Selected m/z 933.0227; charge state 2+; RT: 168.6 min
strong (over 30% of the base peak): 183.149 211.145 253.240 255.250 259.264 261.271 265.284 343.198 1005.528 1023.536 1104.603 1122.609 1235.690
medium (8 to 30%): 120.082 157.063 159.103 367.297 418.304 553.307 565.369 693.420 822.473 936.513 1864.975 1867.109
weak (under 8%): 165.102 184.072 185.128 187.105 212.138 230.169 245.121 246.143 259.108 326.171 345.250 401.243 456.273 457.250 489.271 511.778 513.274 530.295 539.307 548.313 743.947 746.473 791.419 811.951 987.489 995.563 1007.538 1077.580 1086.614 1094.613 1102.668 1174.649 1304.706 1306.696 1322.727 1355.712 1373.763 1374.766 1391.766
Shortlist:
1. [TMTpro]-LFQENSVLSSLPLN (0.99)
Elemental formula: C78[13C]7H138N18[15N]2O26
Error: +2.2 ppm
Neutral mass: 1864.031 Da
Assignments:
120.082: Imm-F
183.149: int(LP-CO)
211.145: int(LP)
246.143: y2
326.171: y3-NH3
343.198: y3
418.304: b1
456.273: y4
565.369: b2
693.420: b3
822.473: b4
936.513: b5
1005.528: b6-H2O
1023.536: b6
1094.613: a7
1104.603: b7-H2O
1122.609: b7
1235.690: b8
1304.706: b9-H2O
1322.727: b9
1391.766: b10-H2O

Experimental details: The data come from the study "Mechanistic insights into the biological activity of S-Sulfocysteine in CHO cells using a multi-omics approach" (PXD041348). Species: Cricetulus griseus. Conditions of this sample: run type: fraction series; strain: CHO-K1 GS; material: cells; extract: tryptic peptides, high pH reversed-phase fraction; fraction: fraction 3. Protein digestion was performed with trypsin. Spectrometer: timsTOF Pro.